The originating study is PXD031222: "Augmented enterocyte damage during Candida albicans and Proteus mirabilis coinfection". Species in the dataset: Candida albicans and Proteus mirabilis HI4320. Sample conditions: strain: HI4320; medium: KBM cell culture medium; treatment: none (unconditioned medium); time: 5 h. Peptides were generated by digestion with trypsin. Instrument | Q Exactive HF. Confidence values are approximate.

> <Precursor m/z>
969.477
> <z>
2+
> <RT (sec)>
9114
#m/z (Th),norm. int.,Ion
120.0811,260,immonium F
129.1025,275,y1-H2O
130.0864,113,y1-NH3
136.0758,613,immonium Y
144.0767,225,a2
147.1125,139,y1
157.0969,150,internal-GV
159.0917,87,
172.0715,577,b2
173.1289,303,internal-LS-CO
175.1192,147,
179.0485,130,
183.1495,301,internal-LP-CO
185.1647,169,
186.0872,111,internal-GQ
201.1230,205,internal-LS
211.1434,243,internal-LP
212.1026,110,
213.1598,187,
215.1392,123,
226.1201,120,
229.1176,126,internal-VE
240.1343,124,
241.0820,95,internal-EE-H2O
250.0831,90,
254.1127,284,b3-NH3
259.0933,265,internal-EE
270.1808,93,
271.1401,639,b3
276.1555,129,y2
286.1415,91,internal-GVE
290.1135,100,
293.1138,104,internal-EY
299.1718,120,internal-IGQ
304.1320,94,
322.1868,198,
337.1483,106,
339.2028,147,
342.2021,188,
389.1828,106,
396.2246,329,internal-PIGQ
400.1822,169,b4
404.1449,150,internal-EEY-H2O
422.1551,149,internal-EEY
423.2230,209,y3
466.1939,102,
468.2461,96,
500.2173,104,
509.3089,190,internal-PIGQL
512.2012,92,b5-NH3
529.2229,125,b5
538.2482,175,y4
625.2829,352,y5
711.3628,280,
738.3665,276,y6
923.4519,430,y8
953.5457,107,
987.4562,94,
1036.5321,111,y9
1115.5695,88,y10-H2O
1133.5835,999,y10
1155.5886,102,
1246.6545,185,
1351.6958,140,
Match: NGVEEYLPIGQLSDFEK, probability 99%
Modifications: none; Calculated monoisotopic mass: 1936.9418 Da; Share of listed intensity explained: 72%; Bonds covered: 13 of 16; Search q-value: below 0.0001; Source protein: Malate dehydrogenase (mdh, B4F2A1); Species: Proteus mirabilis; Precursor neutral mass: 1936.939 Da